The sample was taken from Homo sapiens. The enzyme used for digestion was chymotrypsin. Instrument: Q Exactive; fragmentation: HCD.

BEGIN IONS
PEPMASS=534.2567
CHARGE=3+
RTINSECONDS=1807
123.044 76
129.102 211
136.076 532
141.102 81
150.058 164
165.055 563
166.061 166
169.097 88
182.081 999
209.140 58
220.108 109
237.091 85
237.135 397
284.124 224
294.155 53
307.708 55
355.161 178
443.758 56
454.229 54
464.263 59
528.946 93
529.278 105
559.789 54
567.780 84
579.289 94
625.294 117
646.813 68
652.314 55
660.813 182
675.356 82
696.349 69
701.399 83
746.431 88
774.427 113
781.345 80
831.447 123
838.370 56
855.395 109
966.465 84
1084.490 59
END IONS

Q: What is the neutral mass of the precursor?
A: The m/z less the proton mass (1.00728), all multiplied by 3, is 1599.748 Da.

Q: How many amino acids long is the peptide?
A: 16 residues long.

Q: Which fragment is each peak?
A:
y1: 182.081
b2: 237.135
b3: 294.155
b5: 464.263
b6: 579.289
b8: 781.345
b9: 838.370
b10: 966.465
b12 2+: 567.780
b13 2+: 625.294
b14 2+: 660.813
a2: 209.140
int PA-CO: 141.102
int PA: 169.097
int PAD: 284.124
int PADA: 355.161
int PADAV: 454.229
imm. Y: 136.076

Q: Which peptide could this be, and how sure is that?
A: VHGGLDSN[Deamidated]GKPADAVY
Conf.: firm, 98%
Other possibilities: nothing close